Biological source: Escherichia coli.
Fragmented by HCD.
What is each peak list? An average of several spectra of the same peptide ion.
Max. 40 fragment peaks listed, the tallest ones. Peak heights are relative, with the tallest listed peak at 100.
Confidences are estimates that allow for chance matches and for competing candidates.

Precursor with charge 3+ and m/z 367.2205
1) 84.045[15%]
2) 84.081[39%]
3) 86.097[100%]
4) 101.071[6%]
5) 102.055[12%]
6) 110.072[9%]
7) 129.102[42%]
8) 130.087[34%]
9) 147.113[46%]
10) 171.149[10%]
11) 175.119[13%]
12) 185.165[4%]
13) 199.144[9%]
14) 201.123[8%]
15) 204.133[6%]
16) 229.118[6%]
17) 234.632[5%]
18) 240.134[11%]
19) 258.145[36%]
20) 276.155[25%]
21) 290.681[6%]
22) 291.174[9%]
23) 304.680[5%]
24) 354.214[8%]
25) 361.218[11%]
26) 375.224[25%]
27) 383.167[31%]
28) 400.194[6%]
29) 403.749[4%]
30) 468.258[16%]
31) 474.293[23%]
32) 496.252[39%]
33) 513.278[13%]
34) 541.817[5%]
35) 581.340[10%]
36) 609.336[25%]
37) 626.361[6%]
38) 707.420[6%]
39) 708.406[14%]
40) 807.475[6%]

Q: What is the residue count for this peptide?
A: The peptide is 9 residues long.

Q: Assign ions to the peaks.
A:
- 86.097: imm. L/I
- 147.113: y1
- 129.102: y1-H2O
- 496.252: b4-NH3
- 84.081: imm. K-NH3
- 258.145: y2-H2O
- 130.087: y1-NH3
- 383.167: b3-NH3
- 375.224: y3
- 276.155: y2
- 609.336: b5-NH3
- 474.293: y4
- 84.045: imm. E-H2O
- 708.406: b6-NH3
- 513.278: b4
- 102.055: imm. E
- 361.218: p-H2O^3
- 171.149: internal-VV-CO
- 199.144: internal-VV
- 201.123: internal-VE-CO
- 354.214: b6-H2O^2
- 400.194: b3
- 101.071: a1
- 229.118: internal-VE
- 626.361: b5
- 807.475: b7-NH3
- 707.420: b6-H2O
- 304.680: b5-H2O^2
- 403.749: b7-H2O^2

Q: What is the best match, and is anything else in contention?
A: QDRLIVVEK
Confidence in the match: near certain

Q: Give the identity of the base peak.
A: For m/z 86.097, the assignment is imm. L/I: the immonium ion of leucine or isoleucine.

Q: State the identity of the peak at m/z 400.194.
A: The ion b3 accounts for m/z 400.194: the first 3 residues (QDR), charge 1+.